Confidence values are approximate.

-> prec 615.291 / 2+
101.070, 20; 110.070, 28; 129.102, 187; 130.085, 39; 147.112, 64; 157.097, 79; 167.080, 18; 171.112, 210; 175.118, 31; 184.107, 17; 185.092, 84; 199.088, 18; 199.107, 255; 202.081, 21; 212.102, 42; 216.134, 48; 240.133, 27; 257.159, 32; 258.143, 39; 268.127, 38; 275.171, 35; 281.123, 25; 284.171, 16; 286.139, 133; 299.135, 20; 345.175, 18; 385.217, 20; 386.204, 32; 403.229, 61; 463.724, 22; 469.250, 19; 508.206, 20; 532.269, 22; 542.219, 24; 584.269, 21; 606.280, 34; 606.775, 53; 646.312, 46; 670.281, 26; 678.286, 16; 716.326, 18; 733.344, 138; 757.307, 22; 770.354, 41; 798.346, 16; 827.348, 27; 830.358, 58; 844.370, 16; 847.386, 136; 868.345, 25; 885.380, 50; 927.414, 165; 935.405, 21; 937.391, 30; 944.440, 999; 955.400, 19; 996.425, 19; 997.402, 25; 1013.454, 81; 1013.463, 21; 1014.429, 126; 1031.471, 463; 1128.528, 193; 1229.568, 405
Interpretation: TPSPNSNEQQK 0.99
Modifications: none | Monoisotopic mass: 1228.5684 Da | Bonds covered: 10 of 10
Assignments:
101.070,imm. Q
129.102,y1-H2O
130.085,y1-NH3
147.112,y1
157.097,int(PS-CO)
167.080,int(PS-H2O)
171.112,a2
184.107,int(PN-CO)
185.092,int(PS)
199.107,b2
202.081,int(NS)
212.102,int(PN)
257.159,y2-H2O
258.143,a3
268.127,b3-H2O
275.171,y2
281.123,int(SPN-H2O)
286.139,b3
299.135,int(SPN)
385.217,y3-H2O
386.204,y3-NH3
403.229,y3
463.724,y8-H2O^2+
532.269,y4
542.219,int(PNSNE)
584.269,b6
606.280,precursor-H2O^2+
606.775,precursor-NH3^2+
646.312,y5
716.326,y6-NH3
733.344,y6
827.348,b8
830.358,y7-NH3
847.386,y7
927.414,y8-NH3
937.391,b9-H2O
944.440,y8
955.400,b9
1013.463,y9-H2O
1031.471,y9
1128.528,y10
1229.568,precursor

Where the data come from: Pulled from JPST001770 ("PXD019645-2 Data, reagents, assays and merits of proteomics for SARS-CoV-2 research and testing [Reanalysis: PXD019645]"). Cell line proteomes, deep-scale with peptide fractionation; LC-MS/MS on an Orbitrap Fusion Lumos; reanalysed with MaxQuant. Digestion of the proteins employed trypsin. Instrument used: Orbitrap Fusion Lumos.